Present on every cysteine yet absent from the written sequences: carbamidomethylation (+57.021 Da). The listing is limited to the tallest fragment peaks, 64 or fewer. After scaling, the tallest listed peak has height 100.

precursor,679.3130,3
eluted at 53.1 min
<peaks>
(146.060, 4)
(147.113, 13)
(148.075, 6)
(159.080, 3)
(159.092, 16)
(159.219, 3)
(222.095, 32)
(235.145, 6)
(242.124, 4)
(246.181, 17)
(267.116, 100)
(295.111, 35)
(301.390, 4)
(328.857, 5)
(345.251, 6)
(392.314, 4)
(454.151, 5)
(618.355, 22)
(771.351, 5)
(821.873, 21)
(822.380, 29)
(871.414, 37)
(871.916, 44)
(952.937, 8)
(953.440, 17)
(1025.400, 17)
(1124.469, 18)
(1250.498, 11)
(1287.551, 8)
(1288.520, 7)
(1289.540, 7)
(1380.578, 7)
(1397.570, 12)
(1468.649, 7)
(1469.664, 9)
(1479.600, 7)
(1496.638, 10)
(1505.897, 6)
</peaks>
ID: MYVTMDRYENDWSVVK (prob. 99%)
Modifications: none; Formula: C90H134N22O28S2; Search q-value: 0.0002; Observed mass: 2034.917 Da
Ion assignments:
m/z 267.116: a2
m/z 871.916: y14++ 13C
m/z 871.414: y14++
m/z 295.111: b2
m/z 822.380: y13++ 13C
m/z 618.355: y5
m/z 821.873: y13++
m/z 246.181: y2
m/z 953.440: y15++ 13C
m/z 159.092: immonium W
m/z 147.113: y1
m/z 952.937: y15++
m/z 345.251: y3
m/z 771.351: y12++

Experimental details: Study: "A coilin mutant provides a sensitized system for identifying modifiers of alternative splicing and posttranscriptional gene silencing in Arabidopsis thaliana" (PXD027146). Derived from Arabidopsis thaliana. Conditions of this sample: strain: Col-0; material: seedlings; time: 2 weeks old. Digestion was done with trypsin. Spectra were acquired by HCD fragmentation; the instrument was Q Exactive.